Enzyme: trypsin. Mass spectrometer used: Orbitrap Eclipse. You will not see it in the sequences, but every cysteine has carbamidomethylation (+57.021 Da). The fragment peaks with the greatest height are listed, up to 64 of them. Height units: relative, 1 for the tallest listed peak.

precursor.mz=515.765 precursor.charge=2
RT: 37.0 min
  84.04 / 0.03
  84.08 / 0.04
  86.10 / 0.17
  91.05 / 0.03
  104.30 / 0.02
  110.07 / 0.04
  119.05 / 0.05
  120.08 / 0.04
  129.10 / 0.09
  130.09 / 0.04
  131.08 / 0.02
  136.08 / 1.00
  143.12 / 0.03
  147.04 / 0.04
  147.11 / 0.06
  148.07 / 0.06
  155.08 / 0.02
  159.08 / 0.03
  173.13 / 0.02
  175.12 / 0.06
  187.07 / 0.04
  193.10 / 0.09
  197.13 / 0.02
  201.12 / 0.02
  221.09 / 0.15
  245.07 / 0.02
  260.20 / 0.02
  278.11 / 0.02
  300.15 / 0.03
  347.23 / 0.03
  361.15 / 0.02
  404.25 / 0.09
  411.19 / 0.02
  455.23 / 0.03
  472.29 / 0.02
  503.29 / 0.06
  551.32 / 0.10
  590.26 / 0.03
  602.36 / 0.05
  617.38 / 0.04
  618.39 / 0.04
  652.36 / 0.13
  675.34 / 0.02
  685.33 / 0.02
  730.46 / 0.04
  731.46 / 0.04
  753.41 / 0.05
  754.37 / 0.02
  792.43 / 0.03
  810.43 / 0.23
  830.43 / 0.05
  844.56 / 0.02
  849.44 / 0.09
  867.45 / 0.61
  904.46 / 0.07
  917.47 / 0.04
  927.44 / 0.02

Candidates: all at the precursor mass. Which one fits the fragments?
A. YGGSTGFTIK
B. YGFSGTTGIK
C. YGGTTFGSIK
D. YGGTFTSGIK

Candidate C. b and y ions that find a matching peak: 7 for A, 5 for B, 11 for C and 9 for D.

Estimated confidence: 0.99
Fragment matches:
84.08 imm(K-NH3)
86.10 imm(L/I)
120.08 imm(F)
129.10 y1-H2O
130.09 y1-NH3
131.08 GT-CO internal
136.08 imm(Y)
147.11 y1
159.08 GT internal
173.13 SI-CO internal
193.10 a2
201.12 SI internal
221.09 b2
260.20 y2
278.11 b3
347.23 y3
361.15 b4-H2O
404.25 y4
551.32 y5
652.36 y6
753.41 y7
792.43 y8-H2O
810.43 y8
849.44 y9-H2O
867.45 y9